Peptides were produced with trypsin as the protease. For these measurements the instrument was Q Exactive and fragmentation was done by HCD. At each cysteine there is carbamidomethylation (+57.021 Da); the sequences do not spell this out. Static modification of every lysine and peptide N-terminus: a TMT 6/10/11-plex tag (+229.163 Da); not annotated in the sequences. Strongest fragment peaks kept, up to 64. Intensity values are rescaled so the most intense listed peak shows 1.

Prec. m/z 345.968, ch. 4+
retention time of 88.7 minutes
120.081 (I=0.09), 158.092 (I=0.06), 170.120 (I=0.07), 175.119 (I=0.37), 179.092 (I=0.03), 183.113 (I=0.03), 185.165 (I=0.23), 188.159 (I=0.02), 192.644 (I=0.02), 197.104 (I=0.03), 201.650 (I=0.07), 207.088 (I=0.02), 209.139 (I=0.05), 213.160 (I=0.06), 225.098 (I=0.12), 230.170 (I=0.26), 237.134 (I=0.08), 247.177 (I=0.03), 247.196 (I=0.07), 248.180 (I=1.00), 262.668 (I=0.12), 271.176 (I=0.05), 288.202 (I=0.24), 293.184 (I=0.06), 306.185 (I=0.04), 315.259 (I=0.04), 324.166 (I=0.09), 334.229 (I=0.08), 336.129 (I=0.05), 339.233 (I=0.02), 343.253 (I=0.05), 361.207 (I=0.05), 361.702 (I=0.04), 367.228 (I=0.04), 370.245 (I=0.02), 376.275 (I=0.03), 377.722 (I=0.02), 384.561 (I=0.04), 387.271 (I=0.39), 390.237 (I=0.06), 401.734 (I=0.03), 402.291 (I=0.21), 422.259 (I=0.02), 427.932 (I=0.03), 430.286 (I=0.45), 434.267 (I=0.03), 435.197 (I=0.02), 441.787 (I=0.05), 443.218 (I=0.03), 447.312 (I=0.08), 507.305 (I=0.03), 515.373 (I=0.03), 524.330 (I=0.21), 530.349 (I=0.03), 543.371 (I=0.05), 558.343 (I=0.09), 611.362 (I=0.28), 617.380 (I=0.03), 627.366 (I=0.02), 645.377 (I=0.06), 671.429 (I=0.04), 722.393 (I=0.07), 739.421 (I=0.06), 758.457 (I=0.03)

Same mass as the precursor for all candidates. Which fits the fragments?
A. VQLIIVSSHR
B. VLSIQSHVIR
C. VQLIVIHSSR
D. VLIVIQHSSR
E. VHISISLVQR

Final answer: B, VLSIQSHVIR. Series b and y, matched ions: 1 for A, 8 for B, 1 for C, 1 for D and 1 for E.

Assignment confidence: very strong
Annotated peaks: {"387.271": "y3", "175.119": "y1", "611.362": "y5", "230.170": "cleaved tag", "288.202": "y2", "524.330": "y4", "262.668": "y4²⁺", "324.166": "internal SHV", "722.393": "y6-NH3", "158.092": "y1-NH3", "739.421": "y6", "361.207": "y6-H2O²⁺", "271.176": "y2-NH3", "306.185": "y5²⁺", "361.702": "y6-NH3²⁺", "507.305": "y4-NH3", "370.245": "y3-NH3"}